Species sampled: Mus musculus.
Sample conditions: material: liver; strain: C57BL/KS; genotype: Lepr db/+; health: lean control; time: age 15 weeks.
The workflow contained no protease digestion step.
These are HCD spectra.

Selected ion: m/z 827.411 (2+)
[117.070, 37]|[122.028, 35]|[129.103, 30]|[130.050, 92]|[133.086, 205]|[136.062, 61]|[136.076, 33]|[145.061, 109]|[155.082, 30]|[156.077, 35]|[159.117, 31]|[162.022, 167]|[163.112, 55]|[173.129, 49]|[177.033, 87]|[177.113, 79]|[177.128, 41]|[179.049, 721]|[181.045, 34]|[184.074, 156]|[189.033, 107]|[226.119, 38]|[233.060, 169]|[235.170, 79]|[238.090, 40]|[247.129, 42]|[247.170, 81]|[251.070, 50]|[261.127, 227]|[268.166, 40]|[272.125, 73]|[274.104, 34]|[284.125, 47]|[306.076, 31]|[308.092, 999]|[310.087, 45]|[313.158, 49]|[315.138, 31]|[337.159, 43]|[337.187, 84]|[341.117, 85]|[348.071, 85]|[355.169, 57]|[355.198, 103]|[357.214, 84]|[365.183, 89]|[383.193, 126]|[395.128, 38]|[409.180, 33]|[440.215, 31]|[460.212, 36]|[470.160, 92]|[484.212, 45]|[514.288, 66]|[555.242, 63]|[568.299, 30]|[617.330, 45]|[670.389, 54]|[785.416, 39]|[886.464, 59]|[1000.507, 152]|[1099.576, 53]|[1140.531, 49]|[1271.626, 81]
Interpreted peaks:
| m/z | ion |
|---|---|
| 247.129 | y2 |
| 514.288 | y5 |
| 670.389 | y6 |
| 785.416 | y7 |
| 886.464 | y8 |
| 1000.507 | y9 |
| 1099.576 | y10 |
| 1271.626 | y12 |
| 284.125 | b3 |
| 383.193 | b4 |
| 440.215 | b5 |
| 555.242 | b6 |
| 1140.531 | b11 |
| 365.183 | b4-H2O |
| 155.082 | a2 |
| 355.198 | a4 |
Peptide call: (pyro)-QATVGDVNTDRPGLLD
Estimated probability: 99%
Molecular formula: C69H112N20O27
Monoisotopic mass: 1652.8006 Da
Share of listed intensity explained: 18%
Bond coverage: 10 of 15
Source protein: Acyl-CoA-binding protein (Dbi, P31786)
Protein's organism: Mus musculus